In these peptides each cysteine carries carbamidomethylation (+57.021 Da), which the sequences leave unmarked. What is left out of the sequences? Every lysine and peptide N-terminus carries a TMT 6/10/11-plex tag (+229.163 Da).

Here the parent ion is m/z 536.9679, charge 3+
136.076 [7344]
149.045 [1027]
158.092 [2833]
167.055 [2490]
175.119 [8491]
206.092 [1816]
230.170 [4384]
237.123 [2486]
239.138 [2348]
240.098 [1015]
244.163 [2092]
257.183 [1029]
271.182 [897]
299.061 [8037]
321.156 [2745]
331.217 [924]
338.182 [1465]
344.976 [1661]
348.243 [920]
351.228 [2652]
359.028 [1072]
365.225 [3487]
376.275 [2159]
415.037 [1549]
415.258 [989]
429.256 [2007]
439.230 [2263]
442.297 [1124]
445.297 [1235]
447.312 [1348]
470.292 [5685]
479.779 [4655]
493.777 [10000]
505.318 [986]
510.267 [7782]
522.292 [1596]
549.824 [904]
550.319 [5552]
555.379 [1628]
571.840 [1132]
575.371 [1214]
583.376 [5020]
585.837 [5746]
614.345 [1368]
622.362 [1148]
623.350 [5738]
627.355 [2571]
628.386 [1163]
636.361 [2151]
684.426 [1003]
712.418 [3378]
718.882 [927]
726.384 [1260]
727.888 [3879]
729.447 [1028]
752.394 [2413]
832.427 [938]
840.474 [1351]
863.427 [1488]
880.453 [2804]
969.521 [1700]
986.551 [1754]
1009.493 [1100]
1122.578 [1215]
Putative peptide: TRLEQEIATYR
Certainty: confident, 99%
Close rivals: n/a
Modified residues: only the fixed ones | Elemental formula: C67[13C]4H118N19[15N]O22 | Monoisotopic mass: 1607.8834 Da | Precursor mass error: -1.0 ppm | Cleavages seen: 10 of 10
Fragment annotation:
ion	m/z
y1	175.12
y2	338.18
y3	439.23
y4	510.27
y5	623.35
y6	752.39
y7	880.45
y8	1009.49
y9	1122.58
b1	331.22
b2^2	244.16
b4	729.45
b4^2	365.23
b5^2	429.26
b6	986.55
b6^2	493.78
b7^2	550.32
b8^2	585.84
b9^2	636.36
y1-NH3	158.09
y2-NH3	321.16
y7-NH3	863.43
b2-NH3	470.29
b3-NH3	583.38
b4-NH3	712.42
b5-NH3	840.47
b6-NH3	969.52
b9-H2O^2	627.36
Y immonium	136.08
tag ion	230.17

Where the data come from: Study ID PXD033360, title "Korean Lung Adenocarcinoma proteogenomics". Sample source (organism): Homo sapiens. Experimental condition: material: lung tissue; clinical group: never-smoker lung adenocarcinoma without EGFR or ALK alteration; extract: tryptic peptides, high-pH reversed-phase fraction, global proteome; fraction: 6. Peptides were produced with trypsin as the protease. Fragmentation: HCD; instrument: Q Exactive.